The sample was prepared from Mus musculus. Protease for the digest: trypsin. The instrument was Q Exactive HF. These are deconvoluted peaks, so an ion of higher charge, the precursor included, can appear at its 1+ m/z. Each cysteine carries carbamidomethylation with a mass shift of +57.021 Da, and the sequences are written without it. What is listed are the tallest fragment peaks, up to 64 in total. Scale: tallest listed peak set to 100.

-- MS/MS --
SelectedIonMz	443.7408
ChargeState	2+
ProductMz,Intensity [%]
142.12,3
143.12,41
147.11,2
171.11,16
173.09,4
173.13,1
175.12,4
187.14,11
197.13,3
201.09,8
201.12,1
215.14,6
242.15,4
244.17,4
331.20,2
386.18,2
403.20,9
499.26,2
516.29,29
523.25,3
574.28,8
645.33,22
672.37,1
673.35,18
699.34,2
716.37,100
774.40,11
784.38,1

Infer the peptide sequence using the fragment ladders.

The neutral mass is 885.467 Da for the 2+ precursor at m/z 443.7408.

y ladder, read from the C-terminal end, beginning with water plus a proton (19.018):
y1 175.12: +156.10 = R
y3 403.20: +228.08 = perhaps M + P, or N + N (order unknown)
y4 516.29: +113.09 = L/I
y5 645.33: +129.04 = E
y6 716.37: +71.04 = A
End of the y ladder to MH+: 170.10 = perhaps A + V, or G + L/I (order unknown)

b ions read from the N-terminal end; the starting point is a proton (1.007):
b2 171.11: +170.10 = perhaps A + V, or G + L/I (order unknown)
b3 242.15: +71.04 = A

So far the sequence reads {170.10}AEL{228.08}R, with masses in place of the unread parts. L is written for L/I.

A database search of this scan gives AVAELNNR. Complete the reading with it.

170.10: AV, 170.106 by calculation
228.08: NN, 228.086 by calculation
Total: 885.467 Da calculated, 885.467 Da from the precursor.

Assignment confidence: 99%
Peak identities:
| m/z | ion |
|---|---|
| 716.37 | y6 |
| 143.12 | a2 |
| 516.29 | y4 |
| 645.33 | y5 |
| 171.11 | b2 |
| 403.20 | y3 |
| 201.09 | int. AE |
| 173.09 | int. AE-CO |
| 175.12 | y1 |
| 242.15 | b3 |
| 499.26 | y4-NH3 |
| 699.34 | y6-NH3 |
| 386.18 | y3-NH3 |